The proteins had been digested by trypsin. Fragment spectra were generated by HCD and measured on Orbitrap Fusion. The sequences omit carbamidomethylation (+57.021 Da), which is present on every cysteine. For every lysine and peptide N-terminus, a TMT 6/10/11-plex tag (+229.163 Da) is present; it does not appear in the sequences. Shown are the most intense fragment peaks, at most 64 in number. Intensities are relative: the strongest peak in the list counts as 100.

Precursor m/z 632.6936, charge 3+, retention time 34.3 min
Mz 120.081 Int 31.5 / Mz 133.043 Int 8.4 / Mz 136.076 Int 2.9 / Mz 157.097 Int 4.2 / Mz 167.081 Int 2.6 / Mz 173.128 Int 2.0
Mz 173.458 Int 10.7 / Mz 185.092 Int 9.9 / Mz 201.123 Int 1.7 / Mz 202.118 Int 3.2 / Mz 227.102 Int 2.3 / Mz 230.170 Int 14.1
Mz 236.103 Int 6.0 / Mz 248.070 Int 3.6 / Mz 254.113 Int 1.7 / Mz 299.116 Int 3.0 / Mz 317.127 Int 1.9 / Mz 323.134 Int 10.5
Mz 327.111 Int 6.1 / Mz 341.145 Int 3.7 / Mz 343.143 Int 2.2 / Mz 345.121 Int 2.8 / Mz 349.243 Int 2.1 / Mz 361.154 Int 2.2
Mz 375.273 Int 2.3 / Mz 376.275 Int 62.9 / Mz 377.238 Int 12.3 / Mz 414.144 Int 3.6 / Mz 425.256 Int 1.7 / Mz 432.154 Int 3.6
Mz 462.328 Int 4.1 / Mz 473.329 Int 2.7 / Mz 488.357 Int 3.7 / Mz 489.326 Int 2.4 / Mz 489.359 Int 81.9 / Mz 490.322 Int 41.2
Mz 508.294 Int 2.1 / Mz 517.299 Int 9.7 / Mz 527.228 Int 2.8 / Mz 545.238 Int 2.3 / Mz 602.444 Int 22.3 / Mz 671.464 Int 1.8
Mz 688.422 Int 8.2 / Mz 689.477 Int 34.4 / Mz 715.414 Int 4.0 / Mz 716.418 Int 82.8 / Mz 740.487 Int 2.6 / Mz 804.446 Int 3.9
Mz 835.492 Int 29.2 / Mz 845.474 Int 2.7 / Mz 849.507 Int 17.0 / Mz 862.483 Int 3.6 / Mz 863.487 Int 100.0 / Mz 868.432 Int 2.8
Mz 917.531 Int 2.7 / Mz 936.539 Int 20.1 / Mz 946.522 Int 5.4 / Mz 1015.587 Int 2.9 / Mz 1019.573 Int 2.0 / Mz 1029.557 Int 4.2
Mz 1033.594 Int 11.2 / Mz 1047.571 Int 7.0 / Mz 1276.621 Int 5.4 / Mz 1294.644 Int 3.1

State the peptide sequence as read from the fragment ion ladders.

The precursor at m/z 632.6936 with charge 3+ has a neutral mass of 1895.059 Da.

y series, read from the C-terminus, starting from water plus a proton (19.018):
y1 376.275: +357.257 = K(+229.16)
y2 489.359: +113.084 = L/I
y3 602.444: +113.085 = L/I
y4 689.477: +87.033 = S
y5 849.507: +160.030 = C(+57.02)
y6 936.539: +87.032 = S
y7 1033.594: +97.055 = P
From the last y ion to the intact peptide (MH+): 862.47 = an unassigned stretch

Start at 1.007 (a proton) and follow the b series from the N-terminus:
b1 377.238: +376.231 = F with the terminal +229.16
b2 490.322: +113.084 = L/I
b4 716.418: +226.096 = a gap that may be E + P (this step gives no order)
b5 863.487: +147.069 = F
b7 1047.571: +184.084 = a gap that may be P + S (this step gives no order)
b9 1294.644: +247.073 = a gap that may be C(+57.02) + S (this step gives no order)
Subtracting water and the last b ion from MH+: 583.41 = an unassigned stretch

That gives FL(226.096 Da)FPSCSLLK; these steps do not settle the rest. Any L could be I.

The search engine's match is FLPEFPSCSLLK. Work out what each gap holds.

Gap 226.096 -> PE (226.095)
Whole peptide: calculated 1895.063 Da, measured 1895.059.

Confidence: near certain
Identified fragments: 120.081 is imm. F | 133.043 is imm. C(cam) | 157.097 is int. PS-CO | 167.081 is int. PS-H2O | 173.128 is int. SL-CO | 185.092 is int. PS | 201.123 is int. SL | 227.102 is int. PE | 230.170 is intact tag | 248.070 is int. SC | 327.111 is int. PSC-H2O | 343.143 is int. CSL-H2O | 345.121 is int. PSC | 349.243 is a1 | 361.154 is int. CSL | 376.275 is y1 | 377.238 is b1 | 425.256 is y5²⁺ | 432.154 is int. PSCS | 462.328 is a2 | 489.359 is y2 | 490.322 is b2 | 508.294 is y7-H2O²⁺ | 517.299 is y7²⁺ | 545.238 is int. PSCSL | 602.444 is y3 | 671.464 is y4-H2O | 688.422 is a4 | 689.477 is y4 | 716.418 is b4 | 835.492 is a5 | 845.474 is b5-H2O | 849.507 is y5 | 863.487 is b5 | 936.539 is y6 | 1015.587 is y7-H2O | 1019.573 is a7 | 1029.557 is b7-H2O | 1033.594 is y7 | 1047.571 is b7 | 1276.621 is b9-H2O | 1294.644 is b9